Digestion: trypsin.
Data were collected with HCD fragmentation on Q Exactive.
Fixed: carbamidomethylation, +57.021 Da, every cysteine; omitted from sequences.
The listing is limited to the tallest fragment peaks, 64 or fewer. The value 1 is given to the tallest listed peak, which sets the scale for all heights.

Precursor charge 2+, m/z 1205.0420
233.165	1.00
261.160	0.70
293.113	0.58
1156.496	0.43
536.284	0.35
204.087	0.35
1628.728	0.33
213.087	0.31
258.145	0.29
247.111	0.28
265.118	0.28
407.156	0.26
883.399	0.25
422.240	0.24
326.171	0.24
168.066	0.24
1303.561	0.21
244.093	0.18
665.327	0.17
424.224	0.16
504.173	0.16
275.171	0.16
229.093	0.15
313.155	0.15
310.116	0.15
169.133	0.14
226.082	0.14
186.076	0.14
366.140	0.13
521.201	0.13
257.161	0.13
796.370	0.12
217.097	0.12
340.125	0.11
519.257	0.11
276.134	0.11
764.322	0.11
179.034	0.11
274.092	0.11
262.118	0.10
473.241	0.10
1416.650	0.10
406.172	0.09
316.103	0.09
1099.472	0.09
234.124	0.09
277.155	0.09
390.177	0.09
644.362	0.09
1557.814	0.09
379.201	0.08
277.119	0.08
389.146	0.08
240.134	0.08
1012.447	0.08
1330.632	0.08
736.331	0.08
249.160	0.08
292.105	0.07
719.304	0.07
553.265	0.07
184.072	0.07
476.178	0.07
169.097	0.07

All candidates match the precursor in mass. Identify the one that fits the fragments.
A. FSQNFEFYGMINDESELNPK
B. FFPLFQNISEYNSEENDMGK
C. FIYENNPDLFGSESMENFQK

Answer: C

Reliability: confident
Identified fragments:
213.087	PD internal
226.082	EN-H2O internal
229.093	NN internal
233.165	a2
234.124	NF-CO internal
244.093	EN internal
249.160	IY-CO internal
257.161	y2-H2O
258.145	y2-NH3
261.160	b2
262.118	NF internal
265.118	YE-CO internal
275.171	y2
276.134	FQ internal
277.155	IY internal
293.113	YE internal
326.171	PDL internal
389.146	YEN-H2O internal
390.177	NFQ internal
407.156	YEN internal
422.240	y3
424.224	b3
473.241	PDLF internal
519.257	y4-NH3
521.201	YENN internal
536.284	y4
553.265	b4
665.327	y5
764.322	b6-NH3
796.370	y6
883.399	y7
1012.447	y8
1099.472	y9
1156.496	y10
1303.561	y11
1416.650	y12
1628.728	y14